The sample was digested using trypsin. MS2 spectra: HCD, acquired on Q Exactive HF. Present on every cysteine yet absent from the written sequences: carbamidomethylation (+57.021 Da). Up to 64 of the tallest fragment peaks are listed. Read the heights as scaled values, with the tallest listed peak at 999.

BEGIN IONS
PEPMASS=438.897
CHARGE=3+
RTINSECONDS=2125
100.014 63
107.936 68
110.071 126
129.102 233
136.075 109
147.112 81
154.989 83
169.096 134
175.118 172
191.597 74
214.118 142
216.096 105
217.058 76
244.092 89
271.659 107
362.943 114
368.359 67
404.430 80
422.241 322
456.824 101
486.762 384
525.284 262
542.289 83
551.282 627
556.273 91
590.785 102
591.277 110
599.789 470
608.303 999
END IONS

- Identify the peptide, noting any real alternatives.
  1. VNEESTIPNRR (confidence 99%)

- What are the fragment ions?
  175.118 y1, 271.659 y4++, 422.241 y7++, 486.762 y8++, 551.282 y9++, 608.303 y10++, 214.118 b2, 525.284 y4-NH3, 599.789 y10-NH3++, 216.096 internal NE-CO, 244.092 internal NE